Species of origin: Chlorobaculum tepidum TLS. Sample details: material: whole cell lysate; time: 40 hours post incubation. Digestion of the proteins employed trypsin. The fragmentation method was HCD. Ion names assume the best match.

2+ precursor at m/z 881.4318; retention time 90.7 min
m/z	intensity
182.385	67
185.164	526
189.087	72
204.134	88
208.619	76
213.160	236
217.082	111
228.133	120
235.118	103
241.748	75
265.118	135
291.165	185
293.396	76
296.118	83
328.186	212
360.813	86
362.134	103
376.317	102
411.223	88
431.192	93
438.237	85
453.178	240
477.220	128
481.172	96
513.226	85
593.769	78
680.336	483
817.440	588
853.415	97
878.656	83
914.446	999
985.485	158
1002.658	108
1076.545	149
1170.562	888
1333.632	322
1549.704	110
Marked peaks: y2 (204.13), y3 (291.17), y4 (438.24), y8 (680.34), y10 (914.45), y11 (985.49), y14 (1170.56), y15 (1333.63), y17 (1549.70), b2 (213.16), b3 (328.19), b4-H2O (411.22), a2 (185.16), int DT-CO (189.09), int DT (217.08), int PH (235.12), int TY (265.12), int PHGGGA (477.22)
Best hit: IVDTYGGAAPHGGGAFSGK - 0.99
Precursor error: +0.5 ppm | Intensity explained: 67% | Backbone bonds with an ion: 10 of 18 | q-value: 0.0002 | From protein: S-adenosylmethionine synthase (metK, Q8KEG7) | Species: Chlorobaculum tepidum | Precursor neutral mass: 1760.849 Da | Cleavage: one end was not made by the enzyme | Stretches of unproven order: I1-V2, G6-A8, P10-H11, G12-A15, G18-K19